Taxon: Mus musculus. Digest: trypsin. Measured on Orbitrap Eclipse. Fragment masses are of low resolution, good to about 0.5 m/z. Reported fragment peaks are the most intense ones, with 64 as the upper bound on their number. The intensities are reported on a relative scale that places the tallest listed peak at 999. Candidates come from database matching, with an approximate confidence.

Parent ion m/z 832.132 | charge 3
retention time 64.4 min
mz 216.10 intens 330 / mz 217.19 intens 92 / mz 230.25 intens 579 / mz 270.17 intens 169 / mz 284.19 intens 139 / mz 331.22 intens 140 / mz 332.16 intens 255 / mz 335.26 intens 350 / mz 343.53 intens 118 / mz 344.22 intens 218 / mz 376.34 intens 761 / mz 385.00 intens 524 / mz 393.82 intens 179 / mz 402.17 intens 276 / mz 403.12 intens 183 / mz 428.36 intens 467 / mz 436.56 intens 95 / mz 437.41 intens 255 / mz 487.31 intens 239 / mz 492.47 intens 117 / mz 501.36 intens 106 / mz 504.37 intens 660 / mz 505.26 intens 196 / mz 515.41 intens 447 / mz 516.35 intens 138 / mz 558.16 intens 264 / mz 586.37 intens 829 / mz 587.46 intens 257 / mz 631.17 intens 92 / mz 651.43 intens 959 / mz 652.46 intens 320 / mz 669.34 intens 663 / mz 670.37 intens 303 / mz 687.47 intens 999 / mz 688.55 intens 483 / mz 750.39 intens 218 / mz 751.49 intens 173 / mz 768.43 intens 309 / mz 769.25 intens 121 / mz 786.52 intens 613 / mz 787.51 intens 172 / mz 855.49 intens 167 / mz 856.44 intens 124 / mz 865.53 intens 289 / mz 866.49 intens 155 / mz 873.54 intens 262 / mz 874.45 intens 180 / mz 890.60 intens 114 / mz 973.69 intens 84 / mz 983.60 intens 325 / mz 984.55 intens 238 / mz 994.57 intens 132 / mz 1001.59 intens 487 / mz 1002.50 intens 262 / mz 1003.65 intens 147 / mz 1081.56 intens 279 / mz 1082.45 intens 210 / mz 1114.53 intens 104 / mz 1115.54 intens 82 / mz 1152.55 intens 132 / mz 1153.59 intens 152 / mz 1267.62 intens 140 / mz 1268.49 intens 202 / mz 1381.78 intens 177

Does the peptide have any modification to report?
Yes, it is modified: a TMT 6/10/11-plex tag on the N-terminus and a TMT 6/10/11-plex tag on K19.

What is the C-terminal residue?
K, that is, lysine.

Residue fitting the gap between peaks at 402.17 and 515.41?
Taking the difference yields 113.24, in agreement with leucine or isoleucine (L/I), residue mass 113.08.

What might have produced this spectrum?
{"[TMT6plex]-TAIATVSQILDASEDVFQK[TMT6plex]": "secure, 99%"}

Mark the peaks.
{"b1": 331.22, "y1": 376.34, "b6 2+": 393.82, "b2": 402.17, "b7 2+": 437.41, "y2-NH3 or a3": 487.31, "y2": 504.37, "y2 13C": 505.26, "b3": 515.41, "b3 13C": 516.35, "b9 2+": 558.16, "b4": 586.37, "b4 13C": 587.46, "y3": 651.43, "y3 13C": 652.46, "b5": 687.47, "b5 13C": 688.55, "y4": 750.39, "b6": 786.52, "b6 13C": 787.51, "y5": 865.53, "y5 13C": 866.49, "b7": 873.54, "b7 13C": 874.45, "b8-H2O": 983.60, "y6": 994.57, "b8": 1001.59, "b8 13C": 1002.50, "y7": 1081.56, "y7 13C": 1082.45, "y8": 1152.55, "y9": 1267.62}